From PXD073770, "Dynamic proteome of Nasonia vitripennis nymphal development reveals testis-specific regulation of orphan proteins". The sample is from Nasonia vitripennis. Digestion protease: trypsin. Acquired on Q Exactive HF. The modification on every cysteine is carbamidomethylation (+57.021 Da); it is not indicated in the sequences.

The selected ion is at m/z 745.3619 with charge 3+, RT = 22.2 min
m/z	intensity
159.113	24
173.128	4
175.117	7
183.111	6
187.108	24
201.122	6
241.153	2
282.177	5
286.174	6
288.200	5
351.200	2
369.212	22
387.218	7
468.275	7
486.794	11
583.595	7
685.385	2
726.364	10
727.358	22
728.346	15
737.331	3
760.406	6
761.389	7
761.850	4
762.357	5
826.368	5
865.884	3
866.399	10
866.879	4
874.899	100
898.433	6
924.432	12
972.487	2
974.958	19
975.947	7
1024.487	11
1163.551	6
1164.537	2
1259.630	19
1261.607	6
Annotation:
m/z 874.899: y14^2
m/z 187.108: b2
m/z 159.113: a2
m/z 369.212: b4-H2O
m/z 974.958: y16^2
m/z 728.346: b13-H2O^2
m/z 924.432: y15^2
m/z 1024.487: y17^2
m/z 866.399: y14-NH3^2
m/z 175.117: y1
m/z 468.275: b5-H2O
m/z 761.389: y6
m/z 387.218: b4
m/z 898.433: y7
m/z 1163.551: y9
m/z 183.111: int VT-H2O
m/z 201.122: int VT
m/z 286.174: b3
m/z 826.368: y13^2
m/z 762.357: y12^2+i
m/z 173.128: int VT-CO
m/z 761.850: y12^2
m/z 865.884: y14-H2O^2
Rank 1: SVVTVPEETEHQHQQQTTR - firm, 99%
Mods: none
Theoretical neutral mass: 2233.0723 Da
Precursor error: -3.8 ppm
Backbone bonds with an ion: 10 of 18
Order taken from the database: S1-V2, E8-E10, H11-Q12, Q14-T18